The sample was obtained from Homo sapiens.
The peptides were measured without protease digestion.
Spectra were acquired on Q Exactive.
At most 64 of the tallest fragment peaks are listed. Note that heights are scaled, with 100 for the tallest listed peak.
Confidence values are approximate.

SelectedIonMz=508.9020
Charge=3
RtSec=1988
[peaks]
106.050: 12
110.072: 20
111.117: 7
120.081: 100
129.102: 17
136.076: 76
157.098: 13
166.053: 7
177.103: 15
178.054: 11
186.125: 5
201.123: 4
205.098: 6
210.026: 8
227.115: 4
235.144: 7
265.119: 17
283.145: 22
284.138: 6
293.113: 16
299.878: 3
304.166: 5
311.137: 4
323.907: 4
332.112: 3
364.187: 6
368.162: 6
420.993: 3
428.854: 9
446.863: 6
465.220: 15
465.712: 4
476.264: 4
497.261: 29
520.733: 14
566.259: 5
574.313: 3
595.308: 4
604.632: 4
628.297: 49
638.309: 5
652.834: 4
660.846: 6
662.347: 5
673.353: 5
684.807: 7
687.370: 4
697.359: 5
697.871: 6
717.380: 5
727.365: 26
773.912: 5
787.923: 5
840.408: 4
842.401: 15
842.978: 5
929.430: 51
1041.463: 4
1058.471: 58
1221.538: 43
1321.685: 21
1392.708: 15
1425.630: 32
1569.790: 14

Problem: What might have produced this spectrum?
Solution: VGFYESDVMGRGHA (prob. 99%)

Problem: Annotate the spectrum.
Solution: Imm-H 110.072, Imm-F 120.081, a2 129.102, Imm-Y 136.076, b2 157.098, int GF-28 177.103, int GF 205.098, y2 227.115, int YE-28 265.119, y3 284.138, int YE 293.113, b3 304.166, int ESD 332.112, y7^2 364.187, int GFY 368.162, y9^2 465.220, y5 497.261, y10-18^2 520.733, y6 628.297, y12^2 684.807, y7 727.365, y8 842.401, y9 929.430, y10 1058.471, y11 1221.538, y13 1425.630

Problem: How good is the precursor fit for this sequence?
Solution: The calculated m/z equals 508.9015; accordingly, the error equals +1.0 ppm.

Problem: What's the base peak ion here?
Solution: The peak at m/z 120.081 is the ion Imm-F, which here means the immonium ion of phenylalanine.

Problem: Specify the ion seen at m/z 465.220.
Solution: The annotation at m/z 465.220 is y9^2, which stands for the last 9 residues (SDVMGRGHA), charge 2+.

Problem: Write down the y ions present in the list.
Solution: y2, y3, y5, y6, y7, y8, y9, y10, y11, y12 and y13.